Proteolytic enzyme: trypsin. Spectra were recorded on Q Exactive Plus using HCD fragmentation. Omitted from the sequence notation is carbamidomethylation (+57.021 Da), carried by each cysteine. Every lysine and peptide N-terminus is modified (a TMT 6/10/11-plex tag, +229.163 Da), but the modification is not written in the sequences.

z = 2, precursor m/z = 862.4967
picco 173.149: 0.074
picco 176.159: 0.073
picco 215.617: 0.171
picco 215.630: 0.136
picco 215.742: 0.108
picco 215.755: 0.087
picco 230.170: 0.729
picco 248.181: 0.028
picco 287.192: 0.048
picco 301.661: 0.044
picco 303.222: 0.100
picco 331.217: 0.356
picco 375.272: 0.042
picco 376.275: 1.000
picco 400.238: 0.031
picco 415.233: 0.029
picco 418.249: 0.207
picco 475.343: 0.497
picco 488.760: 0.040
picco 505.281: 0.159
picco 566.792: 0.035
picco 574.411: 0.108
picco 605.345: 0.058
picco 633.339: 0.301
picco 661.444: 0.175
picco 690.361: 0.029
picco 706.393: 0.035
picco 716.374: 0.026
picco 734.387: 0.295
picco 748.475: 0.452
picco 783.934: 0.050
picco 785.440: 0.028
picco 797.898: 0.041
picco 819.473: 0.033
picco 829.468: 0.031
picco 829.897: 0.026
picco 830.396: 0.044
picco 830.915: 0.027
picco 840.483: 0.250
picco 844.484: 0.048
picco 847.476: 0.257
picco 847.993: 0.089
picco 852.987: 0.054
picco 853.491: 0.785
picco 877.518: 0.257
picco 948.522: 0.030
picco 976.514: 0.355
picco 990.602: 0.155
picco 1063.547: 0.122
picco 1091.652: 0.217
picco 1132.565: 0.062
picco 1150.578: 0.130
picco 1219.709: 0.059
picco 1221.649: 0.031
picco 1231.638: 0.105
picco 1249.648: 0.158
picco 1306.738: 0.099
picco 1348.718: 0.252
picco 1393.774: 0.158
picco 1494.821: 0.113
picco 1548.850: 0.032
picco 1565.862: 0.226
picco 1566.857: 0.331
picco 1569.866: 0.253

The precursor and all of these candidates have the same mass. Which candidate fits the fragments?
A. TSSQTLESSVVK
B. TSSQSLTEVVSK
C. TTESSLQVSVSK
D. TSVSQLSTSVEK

Option A: TSSQTLESSVVK. Compare the matched b and y ions: 22 for A, 12 for B, 6 for C and 6 for D.

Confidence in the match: very high, 99%
Peak assignments:
y1+ +K: 376.275
y2+ +V: 475.343
y3+ +V: 574.411
y4+ +S: 661.444
y5+ +S: 748.475
y6+ +E: 877.518
y7+ +L: 990.602
y8+ +T: 1091.652
y9+ +Q: 1219.709
y10+ +S: 1306.738
y11+ +S: 1393.774
b1+ +T: 331.217
b2+ +S: 418.249
b3+ +S: 505.281
b4+ +Q: 633.339
b5+ +T: 734.387
b6+ +L: 847.476
b7+ +E: 976.514
b8+ +S: 1063.547
b9+ +S: 1150.578
b10+ +V: 1249.648
b11+ +V: 1348.718
b2-H2O+: 400.238
b5-H2O+: 716.374
b6-H2O+: 829.468
b9-H2O+: 1132.565
b10-H2O+: 1231.638
a1+: 303.222
a4+: 605.345
a5+: 706.393
a6+: 819.473
a7+: 948.522
a10+: 1221.649
p-H2O++: 853.491
intact tag: 230.170